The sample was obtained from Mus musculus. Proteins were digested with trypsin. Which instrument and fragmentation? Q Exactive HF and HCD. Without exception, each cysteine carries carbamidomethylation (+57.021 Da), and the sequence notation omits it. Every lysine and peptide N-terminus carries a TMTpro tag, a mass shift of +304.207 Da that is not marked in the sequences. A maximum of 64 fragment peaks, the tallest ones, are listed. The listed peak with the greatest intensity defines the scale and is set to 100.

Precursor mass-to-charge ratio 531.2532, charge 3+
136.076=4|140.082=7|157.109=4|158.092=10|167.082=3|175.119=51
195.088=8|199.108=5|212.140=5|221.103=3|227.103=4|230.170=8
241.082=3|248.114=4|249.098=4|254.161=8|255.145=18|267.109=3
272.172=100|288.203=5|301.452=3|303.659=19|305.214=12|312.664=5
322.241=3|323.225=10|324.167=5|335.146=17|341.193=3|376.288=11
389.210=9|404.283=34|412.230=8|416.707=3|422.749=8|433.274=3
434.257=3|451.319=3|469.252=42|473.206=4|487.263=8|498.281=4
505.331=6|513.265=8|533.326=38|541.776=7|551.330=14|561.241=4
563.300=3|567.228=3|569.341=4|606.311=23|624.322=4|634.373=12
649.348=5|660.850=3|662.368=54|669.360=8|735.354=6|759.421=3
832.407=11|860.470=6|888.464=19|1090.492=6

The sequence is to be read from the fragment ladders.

Precursor (3+) at m/z 531.2532: neutral mass 1590.738 Da.

y series, read from the C-terminus, starting from water plus a proton (19.018):
y1 175.119: +156.101 = R
y2 272.172: +97.053 = P
y? 567.228: +295.056 = a gap, not read here
From: last y ion; to: whole peptide (MH+); difference: 1024.52 = a gap, not read here

From a start of one proton (1.007), the b ions read from the N-terminal end:
b1 404.283: +403.276 = V with the terminal +304.21
b2 533.326: +129.043 = E
b3 662.368: +129.042 = E
b4 759.421: +97.053 = P
b5 888.464: +129.043 = E

Between the cleavages of b 888.464 and y 567.228, by the precursor mass: 137.06 = H

Putting the steps together: VEEPEH<gap 295.056>PR. This is not a full sequence.

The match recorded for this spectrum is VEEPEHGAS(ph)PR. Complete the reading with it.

GAS(ph) accounts for the 295.056 gap (calc. 295.057).
The whole peptide comes to 1590.736 Da, against 1590.738 measured.

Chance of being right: 0.99
Peaks accounted for: 157.109 [y1-H2O] | 158.092 [y1-NH3] | 175.119 [y1] | 195.088 [int HG] | 199.108 [int EP-CO] | 227.103 [int EP] | 249.098 [int EH-H2O] | 254.161 [y2-H2O] | 255.145 [y2-NH3] | 267.109 [int EH] | 272.172 [y2] | 303.659 [y6-H3PO4^2] | 305.214 [whole tag] | 341.193 [y3-H3PO4] | 376.288 [a1] | 404.283 [b1] | 412.230 [y4-H3PO4] | 416.707 [y8-H3PO4^2] | 469.252 [y5-H3PO4] | 505.331 [a2] | 513.265 [b6^2] | 533.326 [b2] | 541.776 [b7^2] | 567.228 [y5] | 606.311 [y6-H3PO4] | 634.373 [a3] | 662.368 [b3] | 735.354 [y7-H3PO4] | 759.421 [b4] | 832.407 [y8-H3PO4] | 860.470 [a5] | 888.464 [b5] | 1090.492 [y10-H3PO4]